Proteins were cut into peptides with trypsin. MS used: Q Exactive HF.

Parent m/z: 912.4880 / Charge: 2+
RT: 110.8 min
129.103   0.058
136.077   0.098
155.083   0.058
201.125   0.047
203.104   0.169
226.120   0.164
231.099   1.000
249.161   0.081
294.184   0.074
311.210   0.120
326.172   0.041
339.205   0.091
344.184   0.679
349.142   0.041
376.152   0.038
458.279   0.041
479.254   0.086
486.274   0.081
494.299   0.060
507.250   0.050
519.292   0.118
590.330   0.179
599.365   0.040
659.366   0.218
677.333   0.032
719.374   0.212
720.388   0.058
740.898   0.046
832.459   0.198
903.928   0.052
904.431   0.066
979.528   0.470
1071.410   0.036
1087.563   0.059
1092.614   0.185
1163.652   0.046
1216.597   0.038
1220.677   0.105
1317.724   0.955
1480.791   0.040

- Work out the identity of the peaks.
  519.292 → y5
590.330 → y6 +A
719.374 → y7 +E
832.459 → y8 +L
979.528 → y9 +F
1092.614 → y10 +I
1163.652 → y11 +A
1220.677 → y12 +G
1317.724 → y13 +P
659.366 → y13++
1480.791 → y14 +Y
740.898 → y14++
231.099 → b2 +TE
344.184 → b3 +L
507.250 → b4 +Y
326.172 → b3-H2O
203.104 → a2
479.254 → a4
155.083 → PG internal
201.125 → TV internal
226.120 → PGA internal
339.205 → PGAI internal
486.274 → PGAIF internal
136.077 → imm. Y

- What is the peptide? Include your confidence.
  TELYPGAIFLEAGTVSR - almost certain